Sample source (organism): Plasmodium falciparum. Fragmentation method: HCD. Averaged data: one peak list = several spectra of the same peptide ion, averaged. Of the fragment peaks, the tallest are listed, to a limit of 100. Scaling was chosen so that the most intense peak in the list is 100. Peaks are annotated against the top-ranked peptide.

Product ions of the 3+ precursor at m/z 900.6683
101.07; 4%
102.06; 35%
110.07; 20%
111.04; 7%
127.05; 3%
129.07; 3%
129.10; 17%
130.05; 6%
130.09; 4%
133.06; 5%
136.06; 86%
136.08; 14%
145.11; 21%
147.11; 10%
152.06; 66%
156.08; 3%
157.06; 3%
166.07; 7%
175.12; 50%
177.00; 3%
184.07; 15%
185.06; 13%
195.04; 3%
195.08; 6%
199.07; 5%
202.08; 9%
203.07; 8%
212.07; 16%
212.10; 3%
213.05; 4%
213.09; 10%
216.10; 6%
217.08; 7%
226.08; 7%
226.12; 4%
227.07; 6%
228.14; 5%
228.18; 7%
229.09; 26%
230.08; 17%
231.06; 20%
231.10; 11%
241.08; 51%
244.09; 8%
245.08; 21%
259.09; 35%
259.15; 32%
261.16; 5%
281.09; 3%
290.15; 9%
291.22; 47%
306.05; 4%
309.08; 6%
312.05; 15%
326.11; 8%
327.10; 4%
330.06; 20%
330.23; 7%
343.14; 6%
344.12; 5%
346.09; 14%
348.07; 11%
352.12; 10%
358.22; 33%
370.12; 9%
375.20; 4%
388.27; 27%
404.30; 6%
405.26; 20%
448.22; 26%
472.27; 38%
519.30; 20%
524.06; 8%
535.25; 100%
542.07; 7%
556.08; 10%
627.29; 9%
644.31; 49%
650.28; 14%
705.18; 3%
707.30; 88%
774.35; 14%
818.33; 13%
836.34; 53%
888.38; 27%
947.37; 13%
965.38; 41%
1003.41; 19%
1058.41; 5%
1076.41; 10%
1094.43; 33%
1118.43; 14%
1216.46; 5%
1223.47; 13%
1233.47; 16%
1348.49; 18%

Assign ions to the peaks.
| m/z | ion |
|---|---|
| 175.12 | y1 +R |
| 290.15 | y2 +D |
| 448.22 | y4 +GT |
| 535.25 | y5 +S |
| 650.28 | y6 +D |
| 707.30 | y7 +G |
| 836.34 | y8 +E |
| 965.38 | y9 +E |
| 1094.43 | y10 +E |
| 1223.47 | y11 +E |
| 259.15 | b1 +(itraq4)-N |
| 358.22 | b2 +V |
| 472.27 | b3 +N |
| 644.31 | b5 +GD |
| 888.38 | b7 +ED |
| 1003.41 | b8 +D |
| 1118.43 | b9 +D |
| 1233.47 | b10 +D |
| 1348.49 | b11 +D |
| 216.10 | y4-NH3++ |
| 818.33 | y8-H2O |
| 947.37 | y9-H2O |
| 1076.41 | y10-H2O |
| 627.29 | b5-NH3 |
| 330.23 | a2 |
| 185.06 | DS-H2O internal |
| 199.07 | TD-H2O internal |
| 203.07 | DS internal |
| 217.08 | TD internal |
| 227.07 | DE-H2O internal |
| 231.06 | DD internal |
| 231.10 | EE-CO internal |
| 241.08 | EE-H2O internal |
| 245.08 | DE internal |
| 259.09 | EE internal |
| 346.09 | DDD internal |
| 102.06 | imm. E |
| 145.11 | whole tag |

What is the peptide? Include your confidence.
(itraq4)-NVNGDEDDDDDEEEEEGDSGTDR
Estimated confidence: very strong

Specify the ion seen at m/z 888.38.
The signal at m/z 888.38 corresponds to b7, namely the first 7 residues (NVNGDED), charge 1+.

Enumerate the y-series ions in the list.
y1, y2, y4, y5, y6, y7, y8, y9, y10 and y11.